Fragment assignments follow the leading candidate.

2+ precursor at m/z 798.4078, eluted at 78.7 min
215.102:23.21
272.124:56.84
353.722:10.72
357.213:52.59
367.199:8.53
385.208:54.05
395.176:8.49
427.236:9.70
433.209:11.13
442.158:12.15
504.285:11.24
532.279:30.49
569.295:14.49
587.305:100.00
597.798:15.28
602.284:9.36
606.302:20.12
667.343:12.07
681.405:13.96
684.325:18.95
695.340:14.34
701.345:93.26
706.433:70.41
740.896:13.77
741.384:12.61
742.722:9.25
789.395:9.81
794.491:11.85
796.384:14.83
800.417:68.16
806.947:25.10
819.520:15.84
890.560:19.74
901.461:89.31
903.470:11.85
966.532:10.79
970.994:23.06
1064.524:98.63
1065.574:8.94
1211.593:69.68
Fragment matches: 215.102: b2+; 272.124: b3+; 357.213: y3-H2O+; 367.199: b4-H2O+; 385.208: b4+; 442.158: int. DPND; 504.285: a5+; 532.279: b5+; 569.295: y5-NH3+; 606.302: y10++; 667.343: a6+; 684.325: y6-NH3+; 695.340: b6+; 701.345: y6+; 740.896: y13++; 789.395: precursor-H2O++; 796.384: b7+; 800.417: y7+; 901.461: y8+; 1064.524: y9+; 1211.593: y10+
Suggested sequence: DVGLFYTVDPNDLK (confidence 0.99)
Explained intensity: 66% | Cleavages seen: 8 of 13 | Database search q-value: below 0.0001 | Protein: Small ribosomal subunit protein mS29 (XAT740_LOCUS5883, A0A813WJW6) | Position in protein: 62-75 | Precursor neutral mass: 1594.801 Da | Order not shown by the fragments: D9-K14

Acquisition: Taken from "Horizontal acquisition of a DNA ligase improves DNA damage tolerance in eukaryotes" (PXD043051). Source organism: Adineta vaga. Sample details: material: whole animal soluble protein extract. Digestion of the proteins employed trypsin. The measurements were made on timsTOF Pro.